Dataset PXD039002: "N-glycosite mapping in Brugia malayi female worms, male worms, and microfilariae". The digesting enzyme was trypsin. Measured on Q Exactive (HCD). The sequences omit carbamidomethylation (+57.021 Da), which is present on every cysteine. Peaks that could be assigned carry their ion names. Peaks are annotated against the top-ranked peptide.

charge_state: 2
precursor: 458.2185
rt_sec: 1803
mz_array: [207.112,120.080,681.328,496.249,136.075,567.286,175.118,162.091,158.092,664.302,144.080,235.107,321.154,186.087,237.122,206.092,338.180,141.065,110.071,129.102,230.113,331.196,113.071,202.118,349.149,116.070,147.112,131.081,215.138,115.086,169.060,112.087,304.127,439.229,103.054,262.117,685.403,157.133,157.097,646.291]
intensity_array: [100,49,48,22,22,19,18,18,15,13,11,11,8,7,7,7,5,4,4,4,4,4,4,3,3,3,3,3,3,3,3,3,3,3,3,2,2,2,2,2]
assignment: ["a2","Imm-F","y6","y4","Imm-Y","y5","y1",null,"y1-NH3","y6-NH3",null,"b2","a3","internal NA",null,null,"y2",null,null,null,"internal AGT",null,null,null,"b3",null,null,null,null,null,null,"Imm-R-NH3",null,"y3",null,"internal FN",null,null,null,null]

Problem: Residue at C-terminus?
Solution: It is arginine (R).

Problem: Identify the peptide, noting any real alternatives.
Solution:
1. SFNAGTYR, probability 99%

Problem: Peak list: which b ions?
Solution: b2 and b3.

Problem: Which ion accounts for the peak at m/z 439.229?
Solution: The peak at m/z 439.229 is assigned to y3, which represents the last 3 residues (TYR), charge 1+.

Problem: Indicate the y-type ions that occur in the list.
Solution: y1, y2, y3, y4, y5 and y6.

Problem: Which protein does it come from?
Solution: Sacchrp_dh_NADP domain-containing protein (A0A5S6PE85), residues 181 to 188; it is shared, with other genes numbering 1.